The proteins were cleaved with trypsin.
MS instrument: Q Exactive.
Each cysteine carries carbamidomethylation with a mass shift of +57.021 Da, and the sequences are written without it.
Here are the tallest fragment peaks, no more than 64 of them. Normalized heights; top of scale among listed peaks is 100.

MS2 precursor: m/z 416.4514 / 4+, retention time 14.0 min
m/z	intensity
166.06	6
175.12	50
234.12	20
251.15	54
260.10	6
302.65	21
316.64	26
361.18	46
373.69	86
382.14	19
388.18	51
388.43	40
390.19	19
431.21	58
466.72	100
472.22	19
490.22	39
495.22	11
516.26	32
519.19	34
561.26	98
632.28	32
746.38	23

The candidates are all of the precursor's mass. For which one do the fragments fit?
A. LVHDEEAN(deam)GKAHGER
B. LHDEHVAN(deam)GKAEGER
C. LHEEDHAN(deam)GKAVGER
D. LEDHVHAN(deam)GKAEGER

The peptide is LHDEHVAN(deam)GKAEGER (B). Match counts for b and y ions: 2 for A, 14 for B, 3 for C and 10 for D.

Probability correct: 0.99
Fragment assignments: y1 = 175.12 | y3 = 361.18 | y4 = 490.22 | y5 = 561.26 | y7 = 746.38 | y7 2+ = 373.69 | y8 2+ = 431.21 | y9 2+ = 466.72 | y10 2+ = 516.26 | y11 3+ = 390.19 | y14 4+ = 388.18 | b2 = 251.15 | b4 = 495.22 | b5 = 632.28 | b5 2+ = 316.64 | y4-H2O = 472.22 | internal-HDE = 382.14 | internal-HDEH = 519.19 | y14 4+ iso1 = 388.43